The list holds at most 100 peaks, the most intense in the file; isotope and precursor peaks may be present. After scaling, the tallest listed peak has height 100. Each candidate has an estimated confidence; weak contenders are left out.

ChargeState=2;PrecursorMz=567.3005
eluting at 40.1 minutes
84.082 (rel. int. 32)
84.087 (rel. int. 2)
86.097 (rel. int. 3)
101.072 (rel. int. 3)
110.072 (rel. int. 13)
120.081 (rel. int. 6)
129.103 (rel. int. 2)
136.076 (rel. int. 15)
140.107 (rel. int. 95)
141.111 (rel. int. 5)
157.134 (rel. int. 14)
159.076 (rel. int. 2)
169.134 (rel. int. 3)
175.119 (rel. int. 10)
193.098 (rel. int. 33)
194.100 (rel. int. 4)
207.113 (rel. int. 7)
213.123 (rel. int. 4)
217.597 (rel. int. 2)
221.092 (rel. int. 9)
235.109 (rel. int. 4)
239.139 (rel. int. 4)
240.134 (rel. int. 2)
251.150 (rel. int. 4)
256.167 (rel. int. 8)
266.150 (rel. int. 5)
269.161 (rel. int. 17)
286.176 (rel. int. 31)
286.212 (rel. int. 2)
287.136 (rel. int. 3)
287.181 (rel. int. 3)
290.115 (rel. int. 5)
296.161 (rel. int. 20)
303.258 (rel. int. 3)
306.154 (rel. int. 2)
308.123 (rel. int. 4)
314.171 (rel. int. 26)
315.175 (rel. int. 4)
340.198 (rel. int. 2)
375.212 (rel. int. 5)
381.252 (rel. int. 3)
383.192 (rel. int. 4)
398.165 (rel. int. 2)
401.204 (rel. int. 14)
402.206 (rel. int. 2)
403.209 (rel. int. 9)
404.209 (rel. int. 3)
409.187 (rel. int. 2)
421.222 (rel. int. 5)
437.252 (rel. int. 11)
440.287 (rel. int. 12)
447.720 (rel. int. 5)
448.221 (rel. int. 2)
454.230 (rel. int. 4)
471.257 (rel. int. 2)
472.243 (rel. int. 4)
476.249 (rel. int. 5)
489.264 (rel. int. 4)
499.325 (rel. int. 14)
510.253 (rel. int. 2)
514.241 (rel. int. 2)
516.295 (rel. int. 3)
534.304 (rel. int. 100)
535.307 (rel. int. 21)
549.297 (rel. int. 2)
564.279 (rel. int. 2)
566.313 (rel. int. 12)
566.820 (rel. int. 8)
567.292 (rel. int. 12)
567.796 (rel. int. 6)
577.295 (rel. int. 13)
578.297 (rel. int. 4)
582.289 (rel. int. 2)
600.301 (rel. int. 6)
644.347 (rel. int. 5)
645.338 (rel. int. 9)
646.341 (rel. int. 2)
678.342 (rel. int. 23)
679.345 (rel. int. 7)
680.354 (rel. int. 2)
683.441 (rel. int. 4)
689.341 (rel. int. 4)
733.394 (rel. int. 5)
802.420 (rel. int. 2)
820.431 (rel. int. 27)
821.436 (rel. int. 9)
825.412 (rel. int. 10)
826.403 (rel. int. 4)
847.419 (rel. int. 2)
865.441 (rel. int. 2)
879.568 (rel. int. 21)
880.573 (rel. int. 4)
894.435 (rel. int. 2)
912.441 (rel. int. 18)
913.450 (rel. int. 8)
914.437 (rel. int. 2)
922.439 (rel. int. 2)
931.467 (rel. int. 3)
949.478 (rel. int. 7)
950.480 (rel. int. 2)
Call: K(+56.03)ESAQPPAHL [60%]; or (+56.03)-KESAQPPAHL [30%]
Source protein: Copper chaperone for superoxide dismutase (CCS, O14618) | Protein positions: 265-274 | Taxon: Homo sapiens
Peak labels, taking the likeliest candidate: imm. L/I at 86.097 | imm. Q at 101.072 | imm. H at 110.072 | a1+ at 157.134 | int SA at 159.076 | y2-H2O+ at 251.150 | int PPA at 266.150 | y2+ at 269.161 | a2+ at 286.176 | int SAQ at 287.136 | a2+ M+1 at 287.181 | b2-H2O+ at 296.161 | int PAH at 306.154 | b2+ at 314.171 | b2+ M+1 at 315.175 | y3+ at 340.198 | b3-H2O+ at 383.192 | b3+ at 401.204 | b3+ M+1 at 402.206 | int PPAH at 403.209 | int PPAH M+1 at 404.209 | y4+ at 437.252 | b4-H2O+ at 454.230 | b4+ at 472.243 | y5+ at 534.304 | y5+ M+1 at 535.307 | b5-H2O+ at 582.289 | b5+ at 600.301 | y6-NH3+ at 645.338 | y6-NH3+ M+1 at 646.341 | y7+ at 733.394 | y8-H2O+ at 802.420 | y8+ at 820.431 | y8+ M+1 at 821.436 | b8+ at 865.441 | y9-H2O+ at 931.467 | y9+ at 949.478 | y9+ M+1 at 950.480

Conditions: Derived from Homo sapiens. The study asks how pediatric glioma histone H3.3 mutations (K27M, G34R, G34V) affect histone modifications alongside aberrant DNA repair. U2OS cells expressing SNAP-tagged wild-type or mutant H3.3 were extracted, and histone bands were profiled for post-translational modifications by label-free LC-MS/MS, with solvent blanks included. Conditions of this sample: strain: U2OS; material: cells (histone gel bands from total extract). Cleavage enzyme: trypsin. Data were collected with HCD fragmentation on Q Exactive HF.